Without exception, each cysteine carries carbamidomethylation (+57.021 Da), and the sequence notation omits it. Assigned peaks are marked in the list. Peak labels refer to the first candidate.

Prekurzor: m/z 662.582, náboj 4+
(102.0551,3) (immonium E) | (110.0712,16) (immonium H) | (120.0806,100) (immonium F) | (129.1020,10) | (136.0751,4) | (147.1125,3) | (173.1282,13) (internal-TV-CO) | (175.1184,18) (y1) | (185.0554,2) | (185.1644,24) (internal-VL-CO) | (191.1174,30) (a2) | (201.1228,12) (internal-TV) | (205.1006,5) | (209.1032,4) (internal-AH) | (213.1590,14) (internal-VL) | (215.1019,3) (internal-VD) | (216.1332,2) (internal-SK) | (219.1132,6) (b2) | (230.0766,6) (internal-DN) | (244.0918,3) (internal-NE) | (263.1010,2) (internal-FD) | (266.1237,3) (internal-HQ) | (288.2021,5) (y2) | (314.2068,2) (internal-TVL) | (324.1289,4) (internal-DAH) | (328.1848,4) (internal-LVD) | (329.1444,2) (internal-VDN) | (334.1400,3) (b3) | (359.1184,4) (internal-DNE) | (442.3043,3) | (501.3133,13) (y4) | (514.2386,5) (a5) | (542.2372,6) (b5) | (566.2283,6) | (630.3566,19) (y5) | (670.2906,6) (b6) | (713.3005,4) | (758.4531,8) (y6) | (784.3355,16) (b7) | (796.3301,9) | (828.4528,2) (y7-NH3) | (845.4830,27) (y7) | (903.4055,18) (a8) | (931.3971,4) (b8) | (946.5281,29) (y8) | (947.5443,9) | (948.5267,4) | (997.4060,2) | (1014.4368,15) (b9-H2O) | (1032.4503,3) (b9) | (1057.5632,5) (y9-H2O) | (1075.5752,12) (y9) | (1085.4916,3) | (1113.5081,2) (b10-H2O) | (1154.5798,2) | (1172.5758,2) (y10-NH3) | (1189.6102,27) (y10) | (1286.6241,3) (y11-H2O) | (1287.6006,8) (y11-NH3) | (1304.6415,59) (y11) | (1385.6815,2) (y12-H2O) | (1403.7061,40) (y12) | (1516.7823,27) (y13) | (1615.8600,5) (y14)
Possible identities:
* AFDAHQNFTVLVDNETSKENVIR, 99%
Calculated monoisotopic mass: 2646.3038 Da; Matched intensity: 91%; Bond coverage: 19 of 22; From protein: UPF0033 domain-containing protein (HMPREF9195_00916, A0AA87NMS8); Protein positions: 23-45

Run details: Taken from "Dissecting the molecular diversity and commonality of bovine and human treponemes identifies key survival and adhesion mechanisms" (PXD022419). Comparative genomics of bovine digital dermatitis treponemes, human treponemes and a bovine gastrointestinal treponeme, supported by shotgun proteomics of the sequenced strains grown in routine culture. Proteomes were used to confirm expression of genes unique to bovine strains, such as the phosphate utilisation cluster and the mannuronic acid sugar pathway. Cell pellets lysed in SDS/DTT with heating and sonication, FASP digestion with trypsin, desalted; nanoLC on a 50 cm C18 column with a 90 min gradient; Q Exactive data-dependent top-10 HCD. The sample: material: cell pellet. The digestion used trypsin. Instrument of acquisition: Q Exactive.